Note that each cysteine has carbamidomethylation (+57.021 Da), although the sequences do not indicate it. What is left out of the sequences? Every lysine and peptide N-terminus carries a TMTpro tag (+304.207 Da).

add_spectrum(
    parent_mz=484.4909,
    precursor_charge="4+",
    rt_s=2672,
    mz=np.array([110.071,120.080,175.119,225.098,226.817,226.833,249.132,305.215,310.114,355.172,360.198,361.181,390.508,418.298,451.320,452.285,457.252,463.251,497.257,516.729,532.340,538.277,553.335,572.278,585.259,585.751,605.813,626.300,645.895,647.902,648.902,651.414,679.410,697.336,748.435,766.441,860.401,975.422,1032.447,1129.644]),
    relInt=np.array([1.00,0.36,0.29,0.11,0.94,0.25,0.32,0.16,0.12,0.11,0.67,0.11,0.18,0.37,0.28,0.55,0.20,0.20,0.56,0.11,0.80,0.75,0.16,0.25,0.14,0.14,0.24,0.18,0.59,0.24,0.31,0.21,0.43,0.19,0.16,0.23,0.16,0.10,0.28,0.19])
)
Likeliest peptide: LNFSHGDYAEHGQR
How sure: near certain, 99%
Mods: only the fixed ones; Elemental formula: C78[13C]7H124N24[15N]2O26; Precursor mass error: -0.6 ppm; Matched intensity: 62%; Bonds covered: 12 of 13; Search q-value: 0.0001
Labelled peaks: 110.071 imm H; 120.080 imm F; 175.119 y1; 225.098 internal SH; 249.132 y4++; 305.215 intact tag; 310.114 internal HGD; 360.198 y3; 390.508 y10+++; 418.298 b1; 497.257 y4; 516.729 y9++; 532.340 b2; 538.277 b7++; 585.259 y10++; 626.300 y5; 651.414 a3; 679.410 b3; 697.336 y6; 748.435 b4-H2O; 766.441 b4; 860.401 y7; 975.422 y8; 1032.447 y9

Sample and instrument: Digestion: trypsin. Acquired on Orbitrap Fusion Lumos.